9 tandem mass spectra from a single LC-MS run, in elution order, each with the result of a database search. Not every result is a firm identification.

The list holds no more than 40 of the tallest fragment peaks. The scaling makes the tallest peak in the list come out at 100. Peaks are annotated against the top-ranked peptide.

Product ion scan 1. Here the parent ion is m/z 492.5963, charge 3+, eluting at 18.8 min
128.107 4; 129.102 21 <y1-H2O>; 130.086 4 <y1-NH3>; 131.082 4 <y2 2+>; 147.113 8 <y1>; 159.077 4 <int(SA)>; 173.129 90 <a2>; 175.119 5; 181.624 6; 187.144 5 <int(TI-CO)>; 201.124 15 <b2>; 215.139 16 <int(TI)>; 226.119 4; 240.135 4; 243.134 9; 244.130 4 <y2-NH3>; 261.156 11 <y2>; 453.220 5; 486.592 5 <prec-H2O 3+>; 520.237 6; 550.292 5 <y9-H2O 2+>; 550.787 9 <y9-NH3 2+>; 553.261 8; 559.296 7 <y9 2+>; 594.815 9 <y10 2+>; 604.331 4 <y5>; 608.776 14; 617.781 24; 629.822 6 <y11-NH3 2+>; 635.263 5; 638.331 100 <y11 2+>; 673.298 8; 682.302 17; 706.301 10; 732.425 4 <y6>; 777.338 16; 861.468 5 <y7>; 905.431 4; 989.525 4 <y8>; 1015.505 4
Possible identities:
#1 SISAQQEKETINK (prob. 99%)
PTMs: none | Cleavages seen: 9 of 12 | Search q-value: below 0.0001
Looks chimeric with: LEEAEKAADESER [z=3] - y1 175.12, b2 243.13, y4 520.24, y5 635.26, y6 706.30, y7 777.34, y8 905.43

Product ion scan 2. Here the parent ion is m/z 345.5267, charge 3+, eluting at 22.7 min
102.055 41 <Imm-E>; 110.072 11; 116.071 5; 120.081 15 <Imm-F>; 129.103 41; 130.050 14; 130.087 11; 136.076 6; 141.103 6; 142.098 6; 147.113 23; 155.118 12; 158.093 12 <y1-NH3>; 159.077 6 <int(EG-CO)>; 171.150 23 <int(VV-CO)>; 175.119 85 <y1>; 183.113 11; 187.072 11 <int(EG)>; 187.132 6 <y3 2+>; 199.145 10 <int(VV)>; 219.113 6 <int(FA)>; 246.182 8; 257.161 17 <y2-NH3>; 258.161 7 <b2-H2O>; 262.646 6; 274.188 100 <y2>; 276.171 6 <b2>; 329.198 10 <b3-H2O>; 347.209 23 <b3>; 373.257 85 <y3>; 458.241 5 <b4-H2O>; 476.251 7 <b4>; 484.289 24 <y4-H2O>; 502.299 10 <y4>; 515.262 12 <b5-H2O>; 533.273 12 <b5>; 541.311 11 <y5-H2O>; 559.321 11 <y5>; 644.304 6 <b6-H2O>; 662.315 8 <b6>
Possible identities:
#1 KFAEGEVVR (prob. 99%)
PTMs: none | Cleavages seen: 7 of 8 | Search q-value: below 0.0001

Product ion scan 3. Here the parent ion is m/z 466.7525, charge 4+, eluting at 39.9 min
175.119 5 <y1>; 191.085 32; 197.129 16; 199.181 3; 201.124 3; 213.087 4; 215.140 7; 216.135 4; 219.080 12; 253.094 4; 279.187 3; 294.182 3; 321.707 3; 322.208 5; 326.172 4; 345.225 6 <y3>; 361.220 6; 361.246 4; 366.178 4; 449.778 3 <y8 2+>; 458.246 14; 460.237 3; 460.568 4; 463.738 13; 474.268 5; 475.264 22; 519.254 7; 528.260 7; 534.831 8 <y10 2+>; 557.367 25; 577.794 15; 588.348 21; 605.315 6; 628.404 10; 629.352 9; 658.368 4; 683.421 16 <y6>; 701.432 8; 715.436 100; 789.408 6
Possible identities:
#1 WHSQEGAGISKPLQGLR (prob. 90%)
PTMs: none | Cleavages seen: 5 of 16 | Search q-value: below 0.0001
Looks chimeric with: SMSAPVTLK [z=2] - b2 219.08, y3 361.25, y5 557.37, y6 628.40, y7 715.44

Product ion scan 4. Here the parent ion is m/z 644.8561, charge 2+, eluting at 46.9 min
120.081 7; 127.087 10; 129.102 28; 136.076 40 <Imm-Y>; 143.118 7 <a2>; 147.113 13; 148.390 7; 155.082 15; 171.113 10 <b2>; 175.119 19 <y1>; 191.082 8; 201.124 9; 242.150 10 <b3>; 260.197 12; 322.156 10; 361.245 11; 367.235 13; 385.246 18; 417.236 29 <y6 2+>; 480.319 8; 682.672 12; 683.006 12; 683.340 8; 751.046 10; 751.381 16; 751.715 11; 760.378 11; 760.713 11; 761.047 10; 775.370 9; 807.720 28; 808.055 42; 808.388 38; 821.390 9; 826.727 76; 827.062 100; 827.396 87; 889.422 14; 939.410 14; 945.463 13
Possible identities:
#1 GIAVDYLPERR (prob. 90%)
PTMs: none | Cleavages seen: 4 of 10 | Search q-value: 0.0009

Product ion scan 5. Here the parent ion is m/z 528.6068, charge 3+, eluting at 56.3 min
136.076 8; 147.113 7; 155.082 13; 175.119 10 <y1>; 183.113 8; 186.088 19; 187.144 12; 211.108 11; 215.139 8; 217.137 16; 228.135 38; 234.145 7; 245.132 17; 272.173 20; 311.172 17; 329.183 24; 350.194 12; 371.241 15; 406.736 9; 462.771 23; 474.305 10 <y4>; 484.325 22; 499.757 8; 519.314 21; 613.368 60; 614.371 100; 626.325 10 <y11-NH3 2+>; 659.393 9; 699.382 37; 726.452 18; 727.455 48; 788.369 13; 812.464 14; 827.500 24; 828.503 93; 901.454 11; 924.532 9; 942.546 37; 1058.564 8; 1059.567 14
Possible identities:
#1 DSIQSHEEALSVLR (prob. 60%)
Looks chimeric with: INTIEIVPR [z=2] - b2 228.14, y2 272.17, b3 329.18, y3 371.24, y4 484.33, y5 613.37, y6 726.45, y7 827.50

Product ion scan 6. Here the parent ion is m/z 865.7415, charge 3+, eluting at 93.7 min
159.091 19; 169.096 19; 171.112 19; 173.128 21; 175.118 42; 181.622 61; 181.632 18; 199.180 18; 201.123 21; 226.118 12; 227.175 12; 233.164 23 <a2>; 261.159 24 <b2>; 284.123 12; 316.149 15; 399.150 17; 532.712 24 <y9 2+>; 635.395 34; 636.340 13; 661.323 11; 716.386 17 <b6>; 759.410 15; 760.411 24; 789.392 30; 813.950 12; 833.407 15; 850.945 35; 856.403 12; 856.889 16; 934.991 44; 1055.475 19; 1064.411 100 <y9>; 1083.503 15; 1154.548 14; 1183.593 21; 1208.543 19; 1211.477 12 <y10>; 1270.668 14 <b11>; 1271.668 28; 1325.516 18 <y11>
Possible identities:
#1 FLVENILANQQNFPSEENDMDK (prob. 60%)

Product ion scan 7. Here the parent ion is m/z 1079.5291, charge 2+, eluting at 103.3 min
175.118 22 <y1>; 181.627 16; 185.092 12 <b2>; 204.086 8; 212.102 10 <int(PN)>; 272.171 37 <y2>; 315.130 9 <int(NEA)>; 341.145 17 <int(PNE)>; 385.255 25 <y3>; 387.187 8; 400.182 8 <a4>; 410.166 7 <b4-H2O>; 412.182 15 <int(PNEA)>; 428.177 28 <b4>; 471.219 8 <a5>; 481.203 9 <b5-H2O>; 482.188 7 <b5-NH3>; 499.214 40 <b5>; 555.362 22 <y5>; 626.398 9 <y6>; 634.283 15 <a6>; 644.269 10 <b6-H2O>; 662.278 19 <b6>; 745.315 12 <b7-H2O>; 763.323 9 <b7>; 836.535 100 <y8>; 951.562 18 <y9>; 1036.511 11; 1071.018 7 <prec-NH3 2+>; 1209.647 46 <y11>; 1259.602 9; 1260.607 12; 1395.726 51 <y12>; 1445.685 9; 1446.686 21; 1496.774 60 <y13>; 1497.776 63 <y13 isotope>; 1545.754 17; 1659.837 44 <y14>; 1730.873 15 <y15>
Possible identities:
#1 SPNEAYTWEEDPLAGIIPR (prob. 99%)
PTMs: none | Cleavages seen: 13 of 18 | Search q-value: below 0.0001

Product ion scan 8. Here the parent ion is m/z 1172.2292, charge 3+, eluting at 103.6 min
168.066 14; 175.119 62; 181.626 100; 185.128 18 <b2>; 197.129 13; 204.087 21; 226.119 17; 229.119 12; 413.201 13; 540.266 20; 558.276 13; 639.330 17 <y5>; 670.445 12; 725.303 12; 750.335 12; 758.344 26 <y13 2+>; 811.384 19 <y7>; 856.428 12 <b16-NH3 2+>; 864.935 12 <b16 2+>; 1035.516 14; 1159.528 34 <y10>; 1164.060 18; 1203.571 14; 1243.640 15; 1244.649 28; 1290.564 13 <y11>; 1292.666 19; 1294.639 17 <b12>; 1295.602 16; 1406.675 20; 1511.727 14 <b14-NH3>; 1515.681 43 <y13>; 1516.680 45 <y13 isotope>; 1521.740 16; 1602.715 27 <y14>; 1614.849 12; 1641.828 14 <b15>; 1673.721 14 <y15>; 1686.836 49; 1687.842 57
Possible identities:
#1 ALLSVTDEHNVDSFISLASPQMGQYGDTDYLK (prob. 90%)
PTMs: none | Cleavages seen: 11 of 31 | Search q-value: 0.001

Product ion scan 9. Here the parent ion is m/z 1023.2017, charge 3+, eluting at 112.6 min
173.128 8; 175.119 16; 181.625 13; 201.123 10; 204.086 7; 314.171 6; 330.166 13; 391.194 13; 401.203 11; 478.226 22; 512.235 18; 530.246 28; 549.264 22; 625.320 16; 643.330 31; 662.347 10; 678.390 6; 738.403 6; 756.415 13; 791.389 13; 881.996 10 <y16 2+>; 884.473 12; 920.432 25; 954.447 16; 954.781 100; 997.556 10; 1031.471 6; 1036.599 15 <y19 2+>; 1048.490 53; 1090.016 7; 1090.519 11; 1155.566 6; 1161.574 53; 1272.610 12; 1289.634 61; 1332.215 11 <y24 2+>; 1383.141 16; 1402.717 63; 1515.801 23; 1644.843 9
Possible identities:
#1 SSTEPSEMFPVLPGSHLLLNNPALEFIK (prob. 60%)
Looks chimeric with: SLEAEILQLQEELASSER [z=2] - y1 175.12, b2 201.12, b3 330.17, y3 391.19, b4 401.20, y4 478.23, b5 530.25, y5 549.26, b6 643.33, y6 662.35, b7 756.42, y7 791.39, b8 884.47, y8 920.43, b9 997.56, y9 1048.49, y10 1161.57, y11 1289.63, y12 1402.72, y13 1515.80, y14 1644.84

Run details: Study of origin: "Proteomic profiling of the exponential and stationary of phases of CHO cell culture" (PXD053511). Sample: Cricetulus griseus. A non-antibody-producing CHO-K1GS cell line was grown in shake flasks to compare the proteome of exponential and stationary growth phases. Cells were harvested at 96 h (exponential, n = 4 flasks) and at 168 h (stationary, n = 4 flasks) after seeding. Sample details: strain: CHO-K1GS (non-antibody producing); material: cell pellet; medium: CD FortiCHO with 4 mM L-glutamine; treatment: cycloheximide before harvest; dose: 100 µg/ml for 5 min; time: 96 h (exponential phase). Digestion enzyme: trypsin. These are HCD spectra acquired on Orbitrap Eclipse.